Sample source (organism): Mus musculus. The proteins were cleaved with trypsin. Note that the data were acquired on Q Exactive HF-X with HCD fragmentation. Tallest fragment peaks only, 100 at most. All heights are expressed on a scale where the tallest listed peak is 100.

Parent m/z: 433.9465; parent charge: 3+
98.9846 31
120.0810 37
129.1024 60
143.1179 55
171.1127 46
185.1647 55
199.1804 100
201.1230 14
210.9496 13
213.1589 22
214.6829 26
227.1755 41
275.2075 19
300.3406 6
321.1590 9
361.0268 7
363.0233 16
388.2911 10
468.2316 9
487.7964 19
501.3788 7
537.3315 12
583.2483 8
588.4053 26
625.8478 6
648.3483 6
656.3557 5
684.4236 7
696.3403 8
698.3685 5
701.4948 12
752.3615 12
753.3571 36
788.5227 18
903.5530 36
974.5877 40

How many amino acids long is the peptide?
It has 12 residues.

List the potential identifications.
ILVADSLSLLKK
Match probability: 99%

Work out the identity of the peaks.
199.1804: a2; 129.1024: y1-H2O; 185.1647: int LV-CO; 143.1179: int VA-CO; 171.1127: int VA; 227.1755: b2; 974.5877: y9; 903.5530: y8; 588.4053: y5; 213.1589: int LV; 275.2075: y2; 487.7964: y9^2; 788.5227: y7; 201.1230: int SL; 701.4948: y6; 537.3315: y10^2; 388.2911: y3; 501.3788: y4

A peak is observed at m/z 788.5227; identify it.
The signal at m/z 788.5227 corresponds to y7, namely the last 7 residues (SLSLLKK), charge 1+.

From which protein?
Vacuolar protein sorting-associated protein 41 homolog (Vps41, Q5KU39), residues 762 to 773.

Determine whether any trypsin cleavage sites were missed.
1, located after K11.